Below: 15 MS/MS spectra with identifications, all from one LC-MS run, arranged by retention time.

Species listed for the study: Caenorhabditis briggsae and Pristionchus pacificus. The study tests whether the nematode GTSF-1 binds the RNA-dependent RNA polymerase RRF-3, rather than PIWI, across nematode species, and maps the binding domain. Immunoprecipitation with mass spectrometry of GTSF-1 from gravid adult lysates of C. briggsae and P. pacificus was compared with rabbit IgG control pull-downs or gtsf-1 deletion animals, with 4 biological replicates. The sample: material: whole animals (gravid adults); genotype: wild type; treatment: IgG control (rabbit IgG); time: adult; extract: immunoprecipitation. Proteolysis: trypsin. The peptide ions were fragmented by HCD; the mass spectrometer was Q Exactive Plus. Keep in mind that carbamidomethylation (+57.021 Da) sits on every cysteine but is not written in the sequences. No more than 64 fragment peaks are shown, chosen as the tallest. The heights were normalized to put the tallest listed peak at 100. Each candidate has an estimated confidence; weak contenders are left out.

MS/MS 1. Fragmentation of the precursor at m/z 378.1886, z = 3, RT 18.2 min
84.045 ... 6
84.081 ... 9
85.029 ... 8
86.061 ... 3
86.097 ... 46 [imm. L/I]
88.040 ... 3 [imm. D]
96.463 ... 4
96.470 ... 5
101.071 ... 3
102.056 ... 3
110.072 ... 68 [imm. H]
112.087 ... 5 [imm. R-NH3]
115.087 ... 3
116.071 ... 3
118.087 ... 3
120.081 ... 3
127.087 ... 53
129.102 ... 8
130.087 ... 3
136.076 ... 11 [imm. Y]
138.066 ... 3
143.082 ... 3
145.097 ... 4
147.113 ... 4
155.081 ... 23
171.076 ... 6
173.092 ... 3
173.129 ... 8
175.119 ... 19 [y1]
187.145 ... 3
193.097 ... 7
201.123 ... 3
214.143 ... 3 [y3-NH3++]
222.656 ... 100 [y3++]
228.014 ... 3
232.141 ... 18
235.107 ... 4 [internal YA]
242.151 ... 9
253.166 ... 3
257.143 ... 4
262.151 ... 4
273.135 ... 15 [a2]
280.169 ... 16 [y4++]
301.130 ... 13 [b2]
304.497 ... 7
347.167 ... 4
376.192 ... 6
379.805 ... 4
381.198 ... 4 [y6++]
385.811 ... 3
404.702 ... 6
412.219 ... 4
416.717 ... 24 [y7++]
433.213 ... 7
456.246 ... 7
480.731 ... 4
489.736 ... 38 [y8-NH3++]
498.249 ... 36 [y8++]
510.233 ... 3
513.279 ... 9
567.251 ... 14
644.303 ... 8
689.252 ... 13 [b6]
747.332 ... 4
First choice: HYASDDIRR [confident]

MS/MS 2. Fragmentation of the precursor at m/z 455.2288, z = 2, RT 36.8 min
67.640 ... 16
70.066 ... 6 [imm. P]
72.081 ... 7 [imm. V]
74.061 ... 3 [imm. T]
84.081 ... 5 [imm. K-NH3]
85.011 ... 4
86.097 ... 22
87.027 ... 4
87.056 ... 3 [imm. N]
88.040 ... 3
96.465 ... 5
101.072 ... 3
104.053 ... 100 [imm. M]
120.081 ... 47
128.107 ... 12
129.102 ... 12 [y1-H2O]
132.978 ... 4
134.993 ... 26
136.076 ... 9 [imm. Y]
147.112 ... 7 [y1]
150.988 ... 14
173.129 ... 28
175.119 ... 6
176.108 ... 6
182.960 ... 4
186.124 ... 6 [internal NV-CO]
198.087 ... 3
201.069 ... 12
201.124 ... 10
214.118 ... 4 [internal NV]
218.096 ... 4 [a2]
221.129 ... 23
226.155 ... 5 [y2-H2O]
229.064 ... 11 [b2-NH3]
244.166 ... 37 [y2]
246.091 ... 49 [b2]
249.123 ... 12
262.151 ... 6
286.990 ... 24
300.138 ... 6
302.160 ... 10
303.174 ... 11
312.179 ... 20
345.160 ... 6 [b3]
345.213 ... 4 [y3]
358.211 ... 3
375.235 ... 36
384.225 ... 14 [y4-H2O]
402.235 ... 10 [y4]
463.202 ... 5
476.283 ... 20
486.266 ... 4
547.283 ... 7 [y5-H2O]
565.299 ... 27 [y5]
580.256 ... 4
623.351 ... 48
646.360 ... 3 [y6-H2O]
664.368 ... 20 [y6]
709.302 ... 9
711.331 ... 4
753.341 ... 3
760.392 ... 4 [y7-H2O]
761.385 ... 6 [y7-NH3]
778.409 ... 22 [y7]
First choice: MNVYGTPK [confident]

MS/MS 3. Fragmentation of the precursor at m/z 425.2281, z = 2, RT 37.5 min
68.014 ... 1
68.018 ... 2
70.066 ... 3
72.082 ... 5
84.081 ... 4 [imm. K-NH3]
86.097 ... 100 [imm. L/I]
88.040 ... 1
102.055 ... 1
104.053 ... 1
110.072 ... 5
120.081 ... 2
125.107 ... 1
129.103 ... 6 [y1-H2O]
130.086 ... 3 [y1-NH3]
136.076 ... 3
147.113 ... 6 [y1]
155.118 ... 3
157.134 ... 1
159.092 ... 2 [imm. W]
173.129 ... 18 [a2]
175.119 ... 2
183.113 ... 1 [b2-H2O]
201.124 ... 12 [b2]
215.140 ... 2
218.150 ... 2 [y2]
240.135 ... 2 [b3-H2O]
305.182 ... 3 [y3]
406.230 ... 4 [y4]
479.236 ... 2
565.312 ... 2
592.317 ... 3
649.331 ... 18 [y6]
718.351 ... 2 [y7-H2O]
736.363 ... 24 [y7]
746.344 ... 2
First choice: LSGWTSAK [confident]

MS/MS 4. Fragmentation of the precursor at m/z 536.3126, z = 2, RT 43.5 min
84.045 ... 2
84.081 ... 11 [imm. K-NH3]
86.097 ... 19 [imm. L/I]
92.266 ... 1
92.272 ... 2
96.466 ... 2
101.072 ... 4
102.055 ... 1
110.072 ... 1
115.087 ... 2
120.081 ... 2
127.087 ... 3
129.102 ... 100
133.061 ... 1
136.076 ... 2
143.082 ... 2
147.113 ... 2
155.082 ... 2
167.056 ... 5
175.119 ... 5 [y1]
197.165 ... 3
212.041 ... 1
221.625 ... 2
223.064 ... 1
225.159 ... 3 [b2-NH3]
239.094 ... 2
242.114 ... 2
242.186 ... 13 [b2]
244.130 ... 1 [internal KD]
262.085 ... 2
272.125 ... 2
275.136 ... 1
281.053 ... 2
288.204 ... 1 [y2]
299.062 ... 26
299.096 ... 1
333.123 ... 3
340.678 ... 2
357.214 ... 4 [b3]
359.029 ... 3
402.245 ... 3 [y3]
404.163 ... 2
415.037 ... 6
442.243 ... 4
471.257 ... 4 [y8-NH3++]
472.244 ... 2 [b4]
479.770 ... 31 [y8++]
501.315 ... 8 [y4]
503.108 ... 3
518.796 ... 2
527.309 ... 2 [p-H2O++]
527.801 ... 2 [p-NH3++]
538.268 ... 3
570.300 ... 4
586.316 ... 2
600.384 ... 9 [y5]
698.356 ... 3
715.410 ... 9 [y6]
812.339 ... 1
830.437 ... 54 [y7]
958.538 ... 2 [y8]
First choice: LKDDVVNIR [confident]

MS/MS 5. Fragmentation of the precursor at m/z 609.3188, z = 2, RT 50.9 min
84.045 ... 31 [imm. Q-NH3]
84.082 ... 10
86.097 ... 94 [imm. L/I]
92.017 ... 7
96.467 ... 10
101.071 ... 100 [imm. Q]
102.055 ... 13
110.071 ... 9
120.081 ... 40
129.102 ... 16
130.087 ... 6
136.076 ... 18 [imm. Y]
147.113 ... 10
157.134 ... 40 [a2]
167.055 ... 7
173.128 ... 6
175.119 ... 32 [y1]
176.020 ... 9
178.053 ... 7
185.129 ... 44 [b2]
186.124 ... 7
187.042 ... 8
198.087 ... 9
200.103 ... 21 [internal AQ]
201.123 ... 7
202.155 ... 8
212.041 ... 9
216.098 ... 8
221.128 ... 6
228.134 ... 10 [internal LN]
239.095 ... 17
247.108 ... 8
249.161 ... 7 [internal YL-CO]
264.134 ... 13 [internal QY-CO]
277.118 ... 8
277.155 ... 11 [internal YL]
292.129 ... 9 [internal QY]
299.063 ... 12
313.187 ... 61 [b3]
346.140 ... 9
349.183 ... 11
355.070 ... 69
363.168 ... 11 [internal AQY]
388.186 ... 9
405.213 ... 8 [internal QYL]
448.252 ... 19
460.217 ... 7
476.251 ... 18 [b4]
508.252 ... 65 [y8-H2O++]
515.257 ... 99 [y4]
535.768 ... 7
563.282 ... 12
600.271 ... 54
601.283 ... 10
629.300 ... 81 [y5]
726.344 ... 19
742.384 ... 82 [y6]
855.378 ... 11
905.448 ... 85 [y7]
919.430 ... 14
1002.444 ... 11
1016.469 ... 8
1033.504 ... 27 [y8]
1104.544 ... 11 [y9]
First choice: LAQYLNPQDR [confident]

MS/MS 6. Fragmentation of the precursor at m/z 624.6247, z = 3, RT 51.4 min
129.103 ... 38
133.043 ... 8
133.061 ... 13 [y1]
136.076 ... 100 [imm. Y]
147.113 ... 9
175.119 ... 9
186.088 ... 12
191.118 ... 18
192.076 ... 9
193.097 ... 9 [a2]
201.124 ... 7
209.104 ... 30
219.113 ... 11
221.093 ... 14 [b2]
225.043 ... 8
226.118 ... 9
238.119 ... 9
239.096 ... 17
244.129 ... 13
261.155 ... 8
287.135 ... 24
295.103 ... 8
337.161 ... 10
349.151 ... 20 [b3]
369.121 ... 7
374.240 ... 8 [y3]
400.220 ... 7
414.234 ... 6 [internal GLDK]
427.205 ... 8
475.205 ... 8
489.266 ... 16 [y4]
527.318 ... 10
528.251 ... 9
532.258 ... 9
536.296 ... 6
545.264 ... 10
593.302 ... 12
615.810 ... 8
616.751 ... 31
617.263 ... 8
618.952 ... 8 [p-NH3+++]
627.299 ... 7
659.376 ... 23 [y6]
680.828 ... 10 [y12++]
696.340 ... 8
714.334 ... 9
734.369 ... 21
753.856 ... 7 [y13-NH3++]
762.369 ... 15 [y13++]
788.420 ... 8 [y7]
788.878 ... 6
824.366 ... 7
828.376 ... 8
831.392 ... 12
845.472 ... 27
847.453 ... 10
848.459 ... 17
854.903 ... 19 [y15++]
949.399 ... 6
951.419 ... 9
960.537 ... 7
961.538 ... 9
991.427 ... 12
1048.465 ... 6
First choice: YGQYAKEDEEGLDKIN [confident]

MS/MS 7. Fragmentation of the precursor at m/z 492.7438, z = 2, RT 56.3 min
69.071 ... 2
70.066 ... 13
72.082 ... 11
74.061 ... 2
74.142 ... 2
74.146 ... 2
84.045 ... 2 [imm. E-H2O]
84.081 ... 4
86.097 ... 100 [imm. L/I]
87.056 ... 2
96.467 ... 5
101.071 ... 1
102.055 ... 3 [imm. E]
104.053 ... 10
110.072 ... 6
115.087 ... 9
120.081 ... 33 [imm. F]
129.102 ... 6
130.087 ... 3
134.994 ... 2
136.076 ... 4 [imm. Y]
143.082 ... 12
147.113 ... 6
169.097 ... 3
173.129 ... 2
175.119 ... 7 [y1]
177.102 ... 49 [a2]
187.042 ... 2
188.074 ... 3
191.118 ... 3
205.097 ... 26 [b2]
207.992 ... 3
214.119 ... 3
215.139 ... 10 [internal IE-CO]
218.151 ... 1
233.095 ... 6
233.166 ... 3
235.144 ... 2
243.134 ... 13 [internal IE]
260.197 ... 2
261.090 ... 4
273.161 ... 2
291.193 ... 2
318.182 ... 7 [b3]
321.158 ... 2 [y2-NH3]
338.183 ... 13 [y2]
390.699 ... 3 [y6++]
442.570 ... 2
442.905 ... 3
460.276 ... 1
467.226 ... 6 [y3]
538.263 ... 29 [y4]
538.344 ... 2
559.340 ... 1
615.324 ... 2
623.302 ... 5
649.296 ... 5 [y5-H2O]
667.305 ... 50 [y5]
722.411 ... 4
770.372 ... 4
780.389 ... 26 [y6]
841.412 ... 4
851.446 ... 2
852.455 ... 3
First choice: GFIEAEYR [confident]

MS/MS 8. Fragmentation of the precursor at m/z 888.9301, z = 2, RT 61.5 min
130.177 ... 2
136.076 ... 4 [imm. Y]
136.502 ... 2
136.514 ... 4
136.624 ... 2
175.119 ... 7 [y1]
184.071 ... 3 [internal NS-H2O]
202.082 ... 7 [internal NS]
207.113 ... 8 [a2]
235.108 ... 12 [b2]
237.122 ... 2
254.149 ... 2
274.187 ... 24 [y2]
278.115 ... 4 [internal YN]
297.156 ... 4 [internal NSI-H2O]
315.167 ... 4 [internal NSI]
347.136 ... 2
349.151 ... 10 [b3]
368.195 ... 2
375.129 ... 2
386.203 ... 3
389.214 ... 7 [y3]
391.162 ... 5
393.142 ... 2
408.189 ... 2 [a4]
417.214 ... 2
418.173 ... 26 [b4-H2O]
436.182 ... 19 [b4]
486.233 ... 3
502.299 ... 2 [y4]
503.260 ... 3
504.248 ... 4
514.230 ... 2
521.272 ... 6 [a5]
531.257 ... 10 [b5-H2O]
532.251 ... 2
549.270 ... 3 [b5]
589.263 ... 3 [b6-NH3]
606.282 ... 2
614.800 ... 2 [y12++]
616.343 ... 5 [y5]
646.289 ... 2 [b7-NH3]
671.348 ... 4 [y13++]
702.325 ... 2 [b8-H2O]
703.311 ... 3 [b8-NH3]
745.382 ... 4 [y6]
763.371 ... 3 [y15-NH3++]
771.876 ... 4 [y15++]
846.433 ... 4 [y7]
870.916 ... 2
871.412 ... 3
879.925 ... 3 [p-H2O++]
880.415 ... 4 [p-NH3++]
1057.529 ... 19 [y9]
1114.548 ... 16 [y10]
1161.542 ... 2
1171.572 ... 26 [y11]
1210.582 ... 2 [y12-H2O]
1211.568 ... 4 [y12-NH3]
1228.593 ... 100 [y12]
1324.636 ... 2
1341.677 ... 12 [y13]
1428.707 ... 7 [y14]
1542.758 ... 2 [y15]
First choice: AYNSIGGGPNTENLDVR [confident]

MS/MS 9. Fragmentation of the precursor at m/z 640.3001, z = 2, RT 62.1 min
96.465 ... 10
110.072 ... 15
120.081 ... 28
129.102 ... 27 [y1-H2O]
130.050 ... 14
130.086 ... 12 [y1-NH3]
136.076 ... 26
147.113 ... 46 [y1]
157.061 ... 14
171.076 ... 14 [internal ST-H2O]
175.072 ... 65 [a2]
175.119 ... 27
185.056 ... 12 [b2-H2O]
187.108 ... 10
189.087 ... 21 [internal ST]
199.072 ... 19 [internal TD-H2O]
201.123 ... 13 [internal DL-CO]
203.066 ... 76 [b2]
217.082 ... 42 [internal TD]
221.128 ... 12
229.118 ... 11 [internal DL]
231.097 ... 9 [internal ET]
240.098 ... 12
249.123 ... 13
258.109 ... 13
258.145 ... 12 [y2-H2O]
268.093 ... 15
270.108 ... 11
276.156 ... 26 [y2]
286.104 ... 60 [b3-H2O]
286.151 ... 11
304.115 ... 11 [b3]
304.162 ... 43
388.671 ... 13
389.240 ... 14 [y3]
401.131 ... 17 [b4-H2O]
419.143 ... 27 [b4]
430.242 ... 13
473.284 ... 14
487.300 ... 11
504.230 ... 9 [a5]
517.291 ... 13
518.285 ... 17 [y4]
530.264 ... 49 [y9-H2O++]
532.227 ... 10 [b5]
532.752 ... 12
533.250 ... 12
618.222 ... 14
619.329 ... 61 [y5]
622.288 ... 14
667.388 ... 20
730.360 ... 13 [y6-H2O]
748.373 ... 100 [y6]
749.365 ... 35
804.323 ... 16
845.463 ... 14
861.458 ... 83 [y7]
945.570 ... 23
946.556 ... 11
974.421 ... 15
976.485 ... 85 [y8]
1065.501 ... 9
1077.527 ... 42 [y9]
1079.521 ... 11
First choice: DSTDLETELEK [confident]

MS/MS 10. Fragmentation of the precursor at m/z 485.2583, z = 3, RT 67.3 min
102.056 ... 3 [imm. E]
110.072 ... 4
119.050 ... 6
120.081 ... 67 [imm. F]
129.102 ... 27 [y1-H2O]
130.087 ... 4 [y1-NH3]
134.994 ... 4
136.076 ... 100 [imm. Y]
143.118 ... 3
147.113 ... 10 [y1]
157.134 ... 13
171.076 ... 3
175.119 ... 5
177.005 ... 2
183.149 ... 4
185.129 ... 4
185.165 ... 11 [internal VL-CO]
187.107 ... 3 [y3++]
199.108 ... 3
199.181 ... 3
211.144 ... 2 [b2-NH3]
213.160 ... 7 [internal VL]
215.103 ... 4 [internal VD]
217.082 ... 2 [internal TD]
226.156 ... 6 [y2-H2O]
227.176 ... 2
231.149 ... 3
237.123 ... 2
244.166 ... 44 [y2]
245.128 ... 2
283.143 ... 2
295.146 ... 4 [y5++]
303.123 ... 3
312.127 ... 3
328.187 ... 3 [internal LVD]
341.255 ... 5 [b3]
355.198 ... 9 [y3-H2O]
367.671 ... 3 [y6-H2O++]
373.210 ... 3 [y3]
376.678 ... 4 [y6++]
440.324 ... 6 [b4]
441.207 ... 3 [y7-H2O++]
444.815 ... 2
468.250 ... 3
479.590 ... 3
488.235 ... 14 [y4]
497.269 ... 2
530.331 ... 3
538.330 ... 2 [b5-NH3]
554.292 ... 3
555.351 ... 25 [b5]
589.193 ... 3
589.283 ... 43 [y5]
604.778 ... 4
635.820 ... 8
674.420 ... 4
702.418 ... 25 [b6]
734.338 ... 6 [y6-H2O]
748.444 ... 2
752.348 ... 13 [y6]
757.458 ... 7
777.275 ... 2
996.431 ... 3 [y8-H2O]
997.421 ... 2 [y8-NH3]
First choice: KVLVDFYTDEPK [confident]

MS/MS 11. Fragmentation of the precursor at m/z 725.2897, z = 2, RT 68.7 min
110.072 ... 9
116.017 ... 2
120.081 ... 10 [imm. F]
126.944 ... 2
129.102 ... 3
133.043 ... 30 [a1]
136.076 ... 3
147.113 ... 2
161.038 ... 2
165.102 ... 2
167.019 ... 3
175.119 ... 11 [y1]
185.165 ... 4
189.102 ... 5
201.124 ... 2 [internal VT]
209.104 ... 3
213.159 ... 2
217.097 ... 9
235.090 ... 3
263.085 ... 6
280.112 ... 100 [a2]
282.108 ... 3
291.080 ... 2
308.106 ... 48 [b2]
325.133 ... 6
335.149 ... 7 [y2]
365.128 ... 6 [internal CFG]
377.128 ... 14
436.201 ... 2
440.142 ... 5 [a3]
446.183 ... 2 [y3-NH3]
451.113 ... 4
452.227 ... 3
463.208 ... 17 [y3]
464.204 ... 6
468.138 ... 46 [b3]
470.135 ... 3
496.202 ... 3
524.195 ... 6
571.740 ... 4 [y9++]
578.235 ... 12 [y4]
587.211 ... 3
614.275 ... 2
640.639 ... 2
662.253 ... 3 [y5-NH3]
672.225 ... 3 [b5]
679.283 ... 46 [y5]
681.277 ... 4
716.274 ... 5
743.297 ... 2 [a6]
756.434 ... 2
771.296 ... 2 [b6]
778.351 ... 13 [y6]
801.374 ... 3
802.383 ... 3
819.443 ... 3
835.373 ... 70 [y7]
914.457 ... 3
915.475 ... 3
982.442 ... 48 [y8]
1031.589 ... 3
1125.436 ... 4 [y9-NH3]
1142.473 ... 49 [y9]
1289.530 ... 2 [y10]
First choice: CFCFGVTDQCR [confident]

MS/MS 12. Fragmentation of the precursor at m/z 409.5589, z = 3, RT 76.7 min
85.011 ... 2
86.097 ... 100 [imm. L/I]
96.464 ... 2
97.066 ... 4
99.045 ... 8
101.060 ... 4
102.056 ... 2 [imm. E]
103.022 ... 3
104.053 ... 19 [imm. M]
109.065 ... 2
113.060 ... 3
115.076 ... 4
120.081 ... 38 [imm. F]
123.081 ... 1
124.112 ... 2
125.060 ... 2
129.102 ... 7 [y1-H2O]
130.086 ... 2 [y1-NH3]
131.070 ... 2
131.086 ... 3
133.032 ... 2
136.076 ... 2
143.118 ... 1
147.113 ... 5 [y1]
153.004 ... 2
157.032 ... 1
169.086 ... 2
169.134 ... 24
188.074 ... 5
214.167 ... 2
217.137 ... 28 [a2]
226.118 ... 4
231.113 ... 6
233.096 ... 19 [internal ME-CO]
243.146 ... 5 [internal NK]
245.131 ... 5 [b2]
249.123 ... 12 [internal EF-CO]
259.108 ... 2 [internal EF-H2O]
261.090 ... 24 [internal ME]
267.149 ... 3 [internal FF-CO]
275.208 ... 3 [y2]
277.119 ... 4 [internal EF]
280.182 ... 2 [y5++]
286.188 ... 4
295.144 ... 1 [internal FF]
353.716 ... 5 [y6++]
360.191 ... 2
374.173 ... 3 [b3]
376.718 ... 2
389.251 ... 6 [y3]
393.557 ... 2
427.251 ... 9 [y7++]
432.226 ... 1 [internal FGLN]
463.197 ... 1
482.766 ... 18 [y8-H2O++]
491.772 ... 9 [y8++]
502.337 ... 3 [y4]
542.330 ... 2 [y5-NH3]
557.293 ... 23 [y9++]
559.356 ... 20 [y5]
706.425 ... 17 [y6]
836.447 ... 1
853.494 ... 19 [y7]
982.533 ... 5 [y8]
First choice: IMEFFGLNKK [confident]

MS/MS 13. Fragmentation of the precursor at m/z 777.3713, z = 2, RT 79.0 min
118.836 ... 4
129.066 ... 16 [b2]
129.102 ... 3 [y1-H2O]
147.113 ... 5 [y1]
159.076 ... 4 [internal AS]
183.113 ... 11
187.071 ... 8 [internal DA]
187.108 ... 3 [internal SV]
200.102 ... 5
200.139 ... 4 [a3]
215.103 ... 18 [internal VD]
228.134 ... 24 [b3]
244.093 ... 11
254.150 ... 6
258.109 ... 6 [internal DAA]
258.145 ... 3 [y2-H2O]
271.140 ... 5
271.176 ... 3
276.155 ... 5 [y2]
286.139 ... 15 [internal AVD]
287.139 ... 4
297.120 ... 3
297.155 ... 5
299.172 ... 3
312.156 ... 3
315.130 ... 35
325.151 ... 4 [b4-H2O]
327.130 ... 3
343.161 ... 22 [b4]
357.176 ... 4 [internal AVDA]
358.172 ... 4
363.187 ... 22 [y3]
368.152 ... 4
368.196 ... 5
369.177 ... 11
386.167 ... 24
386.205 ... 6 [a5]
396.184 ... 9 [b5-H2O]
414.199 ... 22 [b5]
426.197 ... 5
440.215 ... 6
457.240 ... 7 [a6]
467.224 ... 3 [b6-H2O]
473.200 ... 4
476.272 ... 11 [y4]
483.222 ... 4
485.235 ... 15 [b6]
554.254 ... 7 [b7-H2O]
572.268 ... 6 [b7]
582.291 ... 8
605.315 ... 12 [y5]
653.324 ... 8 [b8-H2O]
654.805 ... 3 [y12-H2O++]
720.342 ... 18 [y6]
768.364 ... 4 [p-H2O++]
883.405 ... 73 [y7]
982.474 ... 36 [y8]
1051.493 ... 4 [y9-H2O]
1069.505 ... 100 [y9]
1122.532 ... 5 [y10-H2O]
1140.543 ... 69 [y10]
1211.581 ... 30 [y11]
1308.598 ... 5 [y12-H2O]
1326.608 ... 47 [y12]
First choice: GAVDAASVYDELSEK [confident]

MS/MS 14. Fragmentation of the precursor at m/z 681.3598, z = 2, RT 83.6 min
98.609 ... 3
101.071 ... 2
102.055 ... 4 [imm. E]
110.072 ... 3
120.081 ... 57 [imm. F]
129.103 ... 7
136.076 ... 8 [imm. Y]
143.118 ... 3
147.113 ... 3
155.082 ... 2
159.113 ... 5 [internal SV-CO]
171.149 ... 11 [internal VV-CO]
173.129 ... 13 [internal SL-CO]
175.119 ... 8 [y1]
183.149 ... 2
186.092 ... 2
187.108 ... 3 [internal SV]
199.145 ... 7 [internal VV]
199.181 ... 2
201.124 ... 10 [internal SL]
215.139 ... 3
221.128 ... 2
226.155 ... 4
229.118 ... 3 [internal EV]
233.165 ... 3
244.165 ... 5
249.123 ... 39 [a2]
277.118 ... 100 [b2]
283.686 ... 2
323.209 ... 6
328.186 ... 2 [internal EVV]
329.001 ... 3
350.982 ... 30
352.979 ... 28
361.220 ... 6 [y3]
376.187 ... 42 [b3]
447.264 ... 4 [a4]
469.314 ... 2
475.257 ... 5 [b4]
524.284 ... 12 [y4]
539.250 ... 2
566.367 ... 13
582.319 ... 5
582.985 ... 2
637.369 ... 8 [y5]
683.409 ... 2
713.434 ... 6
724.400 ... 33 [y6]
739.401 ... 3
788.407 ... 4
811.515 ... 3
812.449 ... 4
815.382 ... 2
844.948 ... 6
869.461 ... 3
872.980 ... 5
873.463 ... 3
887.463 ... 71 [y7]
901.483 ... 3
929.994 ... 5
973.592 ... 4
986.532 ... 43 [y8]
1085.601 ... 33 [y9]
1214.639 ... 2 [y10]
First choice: FEVVYSLYSVR [confident]

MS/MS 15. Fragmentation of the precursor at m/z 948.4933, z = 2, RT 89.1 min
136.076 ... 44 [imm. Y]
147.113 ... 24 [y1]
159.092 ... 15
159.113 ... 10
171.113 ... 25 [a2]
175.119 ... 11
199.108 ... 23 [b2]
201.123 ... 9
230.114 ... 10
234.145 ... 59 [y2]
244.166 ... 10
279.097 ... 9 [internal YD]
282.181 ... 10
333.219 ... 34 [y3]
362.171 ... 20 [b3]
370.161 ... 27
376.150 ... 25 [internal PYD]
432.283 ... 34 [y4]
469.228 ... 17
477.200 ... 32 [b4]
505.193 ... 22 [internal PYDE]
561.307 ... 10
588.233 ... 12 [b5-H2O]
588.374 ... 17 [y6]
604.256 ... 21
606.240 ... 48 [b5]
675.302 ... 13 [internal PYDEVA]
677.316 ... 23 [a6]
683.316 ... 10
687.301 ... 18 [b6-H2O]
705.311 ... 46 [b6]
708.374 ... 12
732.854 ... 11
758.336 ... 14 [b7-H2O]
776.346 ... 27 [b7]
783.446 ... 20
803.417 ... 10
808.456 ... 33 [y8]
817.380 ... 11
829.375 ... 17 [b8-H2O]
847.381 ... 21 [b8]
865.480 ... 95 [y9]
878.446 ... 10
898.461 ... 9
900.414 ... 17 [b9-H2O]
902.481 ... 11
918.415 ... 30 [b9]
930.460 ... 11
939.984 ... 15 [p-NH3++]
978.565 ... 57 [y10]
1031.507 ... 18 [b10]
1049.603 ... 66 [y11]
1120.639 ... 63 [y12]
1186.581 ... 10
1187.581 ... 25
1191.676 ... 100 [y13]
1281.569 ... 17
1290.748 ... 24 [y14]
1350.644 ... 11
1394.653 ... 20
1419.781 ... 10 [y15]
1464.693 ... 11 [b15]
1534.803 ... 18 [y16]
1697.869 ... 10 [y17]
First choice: TPYDEVAAALGGYGVVVSK [confident]